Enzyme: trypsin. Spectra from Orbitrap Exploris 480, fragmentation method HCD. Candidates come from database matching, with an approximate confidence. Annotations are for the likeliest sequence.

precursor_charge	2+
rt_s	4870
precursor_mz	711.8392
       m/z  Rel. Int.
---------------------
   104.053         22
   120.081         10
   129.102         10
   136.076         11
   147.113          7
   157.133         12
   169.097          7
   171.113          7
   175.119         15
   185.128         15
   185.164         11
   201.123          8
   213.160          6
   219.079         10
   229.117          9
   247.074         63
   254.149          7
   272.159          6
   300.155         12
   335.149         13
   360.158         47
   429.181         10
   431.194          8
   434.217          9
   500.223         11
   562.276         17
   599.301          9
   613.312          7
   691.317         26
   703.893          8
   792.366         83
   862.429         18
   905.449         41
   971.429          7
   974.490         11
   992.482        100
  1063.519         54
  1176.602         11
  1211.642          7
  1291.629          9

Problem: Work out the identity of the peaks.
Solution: {"imm M": 104.053, "internal LA-CO": 157.133, "y1": 175.119, "internal LA": 185.128, "internal SL": 201.123, "a2": 219.079, "internal DL": 229.117, "b2": 247.074, "internal LAS-H2O": 254.149, "internal LAS": 272.159, "internal DLA": 300.155, "y2": 335.149, "b3": 360.158, "b4": 431.194, "y3": 434.217, "y4": 562.276, "y5": 691.317, "y6": 792.366, "y7": 905.449, "y8": 992.482, "y9": 1063.519, "y10": 1176.602, "y11": 1291.629}

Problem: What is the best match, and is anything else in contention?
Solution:
  MDLASLTEQVC[+57.0215]R [99%]

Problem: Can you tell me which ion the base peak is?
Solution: At m/z 992.482: y8, corresponding to the last 8 residues (SLTEQVCR), charge 1+.

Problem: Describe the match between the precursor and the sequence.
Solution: From the calculated m/z, 711.8394, an error of -0.3 ppm follows.

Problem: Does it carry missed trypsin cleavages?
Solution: It has none.